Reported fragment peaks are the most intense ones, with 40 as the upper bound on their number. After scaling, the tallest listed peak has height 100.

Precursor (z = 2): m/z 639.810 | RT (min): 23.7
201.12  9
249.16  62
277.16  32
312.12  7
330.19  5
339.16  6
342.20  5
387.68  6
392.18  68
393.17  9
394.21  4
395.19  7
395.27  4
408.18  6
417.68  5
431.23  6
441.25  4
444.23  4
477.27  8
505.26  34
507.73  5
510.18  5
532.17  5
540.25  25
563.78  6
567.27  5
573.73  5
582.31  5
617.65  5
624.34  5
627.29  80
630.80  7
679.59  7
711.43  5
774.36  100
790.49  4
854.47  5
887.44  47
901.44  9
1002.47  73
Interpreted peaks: 540.25 -> y4 | 627.29 -> y5 | 774.36 -> y6 | 387.68 -> y6++ | 887.44 -> y7 | 444.23 -> y7++ | 1002.47 -> y8 | 277.16 -> b2 | 392.18 -> b3 | 505.26 -> b4 | 249.16 -> a2 | 477.27 -> a4 | 630.80 -> precursor-H2O++ | 342.20 -> int(LDL)
Best candidate: YLDLFSYAMR
Reliability: 99%
Other candidates: none in contention
Modified residues: none
Molecular formula: C60H87N13O16S
Calculated monoisotopic mass: 1277.6114 Da
Explained intensity: 79%
Cleavages seen: 5 of 9
Protein: Ion transport 2 domain protein (Amuc_2003, B2UP43)
Residues: 102-111
Protein's organism: Akkermansia muciniphila

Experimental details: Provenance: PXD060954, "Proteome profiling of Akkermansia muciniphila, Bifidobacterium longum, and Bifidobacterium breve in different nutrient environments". In terms of species, the sample is from Akkermansia muciniphila ATCC BAA-835. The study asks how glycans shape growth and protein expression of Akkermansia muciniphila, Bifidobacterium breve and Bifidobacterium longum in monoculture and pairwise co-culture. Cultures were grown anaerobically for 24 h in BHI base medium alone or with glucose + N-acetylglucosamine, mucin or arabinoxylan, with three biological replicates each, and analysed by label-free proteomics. Conditions of this sample: strain: ATCC BAA-835; treatment: monoculture; medium: BHI base medium; material: cell pellet; time: 24 h. Proteins were proteolysed with trypsin. Note that the instrument was timsTOF Pro.